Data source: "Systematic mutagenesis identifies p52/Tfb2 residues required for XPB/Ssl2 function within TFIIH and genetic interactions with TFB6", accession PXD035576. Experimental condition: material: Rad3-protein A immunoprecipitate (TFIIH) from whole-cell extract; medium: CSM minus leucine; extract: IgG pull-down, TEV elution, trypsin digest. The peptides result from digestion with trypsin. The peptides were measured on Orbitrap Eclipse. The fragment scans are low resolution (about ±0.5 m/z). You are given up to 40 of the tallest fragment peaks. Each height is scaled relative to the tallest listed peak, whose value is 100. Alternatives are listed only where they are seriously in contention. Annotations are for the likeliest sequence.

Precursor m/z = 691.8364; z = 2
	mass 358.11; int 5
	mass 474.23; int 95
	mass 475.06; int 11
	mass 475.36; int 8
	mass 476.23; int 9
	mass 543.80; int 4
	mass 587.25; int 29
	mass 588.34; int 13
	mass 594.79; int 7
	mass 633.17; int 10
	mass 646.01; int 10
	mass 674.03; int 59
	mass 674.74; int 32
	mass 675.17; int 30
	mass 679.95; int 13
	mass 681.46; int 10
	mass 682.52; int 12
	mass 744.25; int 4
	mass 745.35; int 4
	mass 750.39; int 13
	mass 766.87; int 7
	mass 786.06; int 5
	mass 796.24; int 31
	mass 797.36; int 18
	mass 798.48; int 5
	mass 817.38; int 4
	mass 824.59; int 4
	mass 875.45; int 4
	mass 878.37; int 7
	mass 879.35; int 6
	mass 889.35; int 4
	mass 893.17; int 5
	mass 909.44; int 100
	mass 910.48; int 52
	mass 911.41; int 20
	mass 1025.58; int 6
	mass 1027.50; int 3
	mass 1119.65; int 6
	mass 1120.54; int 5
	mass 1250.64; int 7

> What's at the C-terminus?
Asparagine, written N.

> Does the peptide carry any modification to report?
No reportable modification.

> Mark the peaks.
{"474.23": "y4", "587.25": "y5", "750.39": "y6", "878.37": "y7", "1025.58": "y8", "358.11": "b3", "633.17": "b5", "796.24": "b6", "909.44": "b7", "1119.65": "b9", "475.06": "y4 13C", "588.34": "y5 13C", "797.36": "b6 13C", "910.48": "b7 13C"}

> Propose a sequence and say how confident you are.
* DEIFQYIPIMN - 99%

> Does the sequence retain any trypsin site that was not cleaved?
No.

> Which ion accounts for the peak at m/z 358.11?
Ion: b3. m/z: 358.11. Corresponds to the first 3 residues (DEI), charge 1+.